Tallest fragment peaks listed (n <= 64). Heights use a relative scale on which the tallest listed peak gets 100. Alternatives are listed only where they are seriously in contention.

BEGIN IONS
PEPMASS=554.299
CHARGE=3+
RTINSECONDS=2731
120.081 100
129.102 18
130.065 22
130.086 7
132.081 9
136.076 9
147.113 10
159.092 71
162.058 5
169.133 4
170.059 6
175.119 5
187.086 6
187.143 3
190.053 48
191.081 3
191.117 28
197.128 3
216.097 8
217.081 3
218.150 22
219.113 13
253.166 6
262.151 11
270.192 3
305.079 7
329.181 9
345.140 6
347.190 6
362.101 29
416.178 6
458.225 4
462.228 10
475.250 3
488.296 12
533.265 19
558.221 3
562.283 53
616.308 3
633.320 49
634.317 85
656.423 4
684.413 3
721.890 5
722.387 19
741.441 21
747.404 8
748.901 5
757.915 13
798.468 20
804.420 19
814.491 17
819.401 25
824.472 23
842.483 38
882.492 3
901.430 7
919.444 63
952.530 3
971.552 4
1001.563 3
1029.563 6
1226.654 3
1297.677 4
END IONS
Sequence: FALRPVGTWASQEAK
Assignment confidence: 99%
Runners-up: none close
Backbone bonds with an ion: 11 of 14; Protein: F-box domain-containing protein (SMACR_07721, A0A8S8ZHK1); Order not shown by the fragments: F1-A2, L3-R4, P5-V6
Ion assignments: 120.081 immonium F, 129.102 y1-H2O, 130.086 y1-NH3, 147.113 y1, 159.092 immonium W, 169.133 internal PV-CO, 191.117 a2, 197.128 internal PV, 216.097 internal SQ, 218.150 y2, 219.113 b2, 270.192 internal LR, 329.181 y3-H2O, 345.140 internal SQE, 347.190 y3, 416.178 internal ASQE, 458.225 y4-NH3, 475.250 y4, 488.296 b4, 562.283 y5, 633.320 y6, 656.423 a6, 684.413 b6, 721.890 y13++, 741.441 b7, 748.901 y14-NH3++, 814.491 a8, 819.401 y7, 824.472 b8-H2O, 842.483 b8, 1297.677 b12-NH3

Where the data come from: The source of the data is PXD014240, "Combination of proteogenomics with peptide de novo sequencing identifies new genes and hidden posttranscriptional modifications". This one is from Sordaria macrospora. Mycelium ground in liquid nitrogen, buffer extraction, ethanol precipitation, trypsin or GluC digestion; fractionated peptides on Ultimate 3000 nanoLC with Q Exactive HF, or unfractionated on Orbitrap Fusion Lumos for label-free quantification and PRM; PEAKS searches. Recorded for this sample: strain: R19027 (wild type); genotype: wild type; genome: PRJNA391581; material: mycelium; time: 7 days; medium: BMM liquid medium; method: trypsin digestion, pH 8. Proteins were proteolysed with trypsin.